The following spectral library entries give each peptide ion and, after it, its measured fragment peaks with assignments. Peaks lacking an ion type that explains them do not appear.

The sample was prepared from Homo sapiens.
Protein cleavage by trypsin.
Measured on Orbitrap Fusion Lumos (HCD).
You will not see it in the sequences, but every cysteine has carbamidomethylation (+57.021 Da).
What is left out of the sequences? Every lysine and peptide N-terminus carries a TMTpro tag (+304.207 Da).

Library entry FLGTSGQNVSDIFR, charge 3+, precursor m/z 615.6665
145.061	7	int(SG)
175.119	19	y1
186.087	9	int(GQ)
305.160	11	y2-NH3
305.214	6	cleaved tag
322.187	12	y2
424.287	9	a1
435.271	41	y3
452.283	59	b1
550.298	18	y4
565.367	42	b2
622.388	54	b3
637.330	100	y5
695.440	7	a4
705.425	17	b4-H2O
723.436	31	b4
736.398	37	y6
792.457	8	b5-H2O
810.467	14	b5
833.414	12	y7-NH3
849.478	7	b6-H2O
850.440	49	y7
867.488	12	b6
961.474	7	y8-NH3
978.498	8	y8
995.547	10	b7
1018.495	7	y9-NH3
1035.519	11	y9
1122.553	7	y10
Confidence: confident, 99%

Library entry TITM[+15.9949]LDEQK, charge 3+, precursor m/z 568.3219
281.679	11	y2-NH3++
305.214	14	cleaved tag
406.262	30	b1
451.320	100	y1
519.346	38	b2
562.352	23	y2-NH3
579.379	32	y2
602.384	53	b3-H2O
620.394	40	b3
690.411	14	y3-H2O
703.432	14	b4-CH4SO
708.421	22	y3
767.429	46	b4
823.448	20	y4
Confidence: confident, 99%

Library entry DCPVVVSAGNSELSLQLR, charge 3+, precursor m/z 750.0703
175.119	12	y1
305.214	12	cleaved tag
416.262	15	y3
420.241	13	b1
580.272	85	b2
616.377	17	y5
729.461	16	y6
748.399	13	a4
776.393	100	b4
847.466	10	a5
858.504	20	y7
875.462	56	b5
945.534	18	y8
974.529	20	b6
1059.578	21	y9
1099.574	13	y10-NH3
1116.600	62	y10
1187.637	24	y11
1257.644	14	y12-NH3
1274.669	43	y12
1373.738	27	y13
Confidence: confident, 99%

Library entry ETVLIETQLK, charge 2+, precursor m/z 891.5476
305.214	24	cleaved tag
434.257	48	b1
451.320	93	y1
535.305	30	b2
564.405	43	y2
606.379	18	a3
634.374	63	b3
692.463	25	y3
747.458	100	b4
793.511	49	y4
860.542	61	b5
882.542	24	precursor-H2O++
922.553	60	y5
989.584	58	b6
1035.636	44	y6
1090.632	20	b7
1148.721	43	y7
1218.691	28	b8
1331.775	28	b9
1348.835	29	y9
Confidence: confident, 99%

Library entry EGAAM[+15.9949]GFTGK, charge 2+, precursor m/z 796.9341
305.214	3	cleaved tag
434.257	12	b1
451.320	5	y1
491.278	3	b2
508.341	9	y2
534.320	3	a3
562.316	8	b3
609.389	7	y3
633.352	8	b4
716.390	4	b5-CH4SO
756.456	3	y4
764.934	100	precursor-CH4SO++
787.929	3	precursor-H2O++
813.479	10	y5
896.516	6	y6-CH4SO
920.480	4	b7-CH4SO
967.554	5	y7-CH4SO
984.478	3	b7
1031.551	3	y7
1095.612	8	y9-CH4SO
1159.610	4	y9
Confidence: confident, 99%